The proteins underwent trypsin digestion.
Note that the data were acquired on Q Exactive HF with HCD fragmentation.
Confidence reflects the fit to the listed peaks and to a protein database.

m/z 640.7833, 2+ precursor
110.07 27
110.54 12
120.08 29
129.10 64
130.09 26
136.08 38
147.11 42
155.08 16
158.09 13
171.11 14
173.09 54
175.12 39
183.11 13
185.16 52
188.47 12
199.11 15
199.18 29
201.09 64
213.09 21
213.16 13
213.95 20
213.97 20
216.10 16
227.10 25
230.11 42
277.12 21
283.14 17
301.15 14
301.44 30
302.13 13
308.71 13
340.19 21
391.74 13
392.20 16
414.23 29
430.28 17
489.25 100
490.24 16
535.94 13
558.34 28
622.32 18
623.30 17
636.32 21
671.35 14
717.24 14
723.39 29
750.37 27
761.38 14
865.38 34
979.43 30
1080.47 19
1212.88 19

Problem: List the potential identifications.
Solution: AETNDNFPGGMK (99%)

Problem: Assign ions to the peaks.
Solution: 120.08 -> Imm-F; 129.10 -> y1-H2O; 130.09 -> y1-NH3; 147.11 -> y1; 173.09 -> a2; 201.09 -> b2; 302.13 -> b3; 392.20 -> y4; 489.25 -> y5; 636.32 -> y6; 750.37 -> y7; 865.38 -> y8; 979.43 -> y9; 1080.47 -> y10

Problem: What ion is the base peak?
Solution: m/z 489.25 corresponds to y5, i.e. the last 5 residues (PGGMK), charge 1+.

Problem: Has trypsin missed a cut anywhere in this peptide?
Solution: There are none.

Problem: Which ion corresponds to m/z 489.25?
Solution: The peak at m/z 489.25 comes from y5, that is, the last 5 residues (PGGMK), charge 1+.